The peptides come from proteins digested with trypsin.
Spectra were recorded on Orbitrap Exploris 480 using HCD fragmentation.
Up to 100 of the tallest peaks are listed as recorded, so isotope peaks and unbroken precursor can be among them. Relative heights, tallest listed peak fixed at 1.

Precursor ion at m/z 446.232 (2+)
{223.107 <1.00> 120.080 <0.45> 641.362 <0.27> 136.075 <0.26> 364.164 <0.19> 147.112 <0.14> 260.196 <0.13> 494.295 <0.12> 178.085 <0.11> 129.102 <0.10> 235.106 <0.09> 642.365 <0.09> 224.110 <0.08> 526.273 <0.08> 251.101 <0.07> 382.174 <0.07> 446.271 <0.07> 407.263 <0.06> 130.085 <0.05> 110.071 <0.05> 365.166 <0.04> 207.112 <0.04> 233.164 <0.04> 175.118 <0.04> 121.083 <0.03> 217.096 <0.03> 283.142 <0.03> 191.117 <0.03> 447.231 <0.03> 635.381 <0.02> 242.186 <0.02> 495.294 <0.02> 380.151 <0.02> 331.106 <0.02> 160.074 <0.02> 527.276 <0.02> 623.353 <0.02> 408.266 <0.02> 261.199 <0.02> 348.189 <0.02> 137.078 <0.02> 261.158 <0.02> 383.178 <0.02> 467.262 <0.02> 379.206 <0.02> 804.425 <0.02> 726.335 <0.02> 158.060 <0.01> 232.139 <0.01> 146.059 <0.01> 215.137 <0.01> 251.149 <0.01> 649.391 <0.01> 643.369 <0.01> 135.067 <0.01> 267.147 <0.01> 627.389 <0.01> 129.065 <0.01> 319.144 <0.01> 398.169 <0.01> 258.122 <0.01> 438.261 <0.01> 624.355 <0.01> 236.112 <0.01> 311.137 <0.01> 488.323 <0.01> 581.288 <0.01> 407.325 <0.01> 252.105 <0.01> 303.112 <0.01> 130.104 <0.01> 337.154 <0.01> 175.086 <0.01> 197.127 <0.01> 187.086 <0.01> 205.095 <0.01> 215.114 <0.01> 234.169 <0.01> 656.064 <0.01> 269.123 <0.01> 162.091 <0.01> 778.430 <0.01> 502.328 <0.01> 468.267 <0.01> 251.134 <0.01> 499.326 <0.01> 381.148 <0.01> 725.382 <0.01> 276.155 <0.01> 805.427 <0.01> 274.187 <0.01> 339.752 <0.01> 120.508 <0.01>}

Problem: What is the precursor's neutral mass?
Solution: Computed: 890.449 Da. Method: (m/z − 1.00728) × 2.

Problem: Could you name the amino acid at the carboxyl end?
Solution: K = lysine.

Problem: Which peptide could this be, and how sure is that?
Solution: SYFSFLK
Estimated confidence: 99%

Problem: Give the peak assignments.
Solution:
ion	m/z
a2	223.11
imm F	120.08
y5	641.36
imm Y	136.08
int. FSF-H2O	364.16
y1	147.11
y2	260.20
y4	494.30
y1-H2O	129.10
int. FS	235.11
y5 13C	642.37
a2 13C	224.11
b2	251.10
int. FSF	382.17
y3	407.26
y1-NH3	130.09
int. FSF-H2O 13C	365.17
int. FS-CO	207.11
int. FL-CO	233.16
imm F 13C	121.08
int. FS-H2O	217.10
int. YF-CO	283.14
y2-H2O	242.19
y4 13C	495.29
y5-H2O	623.35
y3 13C	408.27
y2 13C	261.20
int. SFL	348.19
imm Y 13C	137.08
int. FL	261.16
int. FSF 13C	383.18
y6	804.43
y5 13C2	643.37
b3	398.17
y5-H2O 13C	624.36
int. FS 13C	236.11
int. YF	311.14
b2 13C	252.11
y1-H2O 13C	130.10
int. FL-CO 13C	234.17
y6 13C	805.43

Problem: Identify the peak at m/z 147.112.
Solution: That peak, m/z 147.112, is y1: the last residue (K), charge 1+.

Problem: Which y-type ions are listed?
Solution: y1, y2, y3, y4, y5 and y6.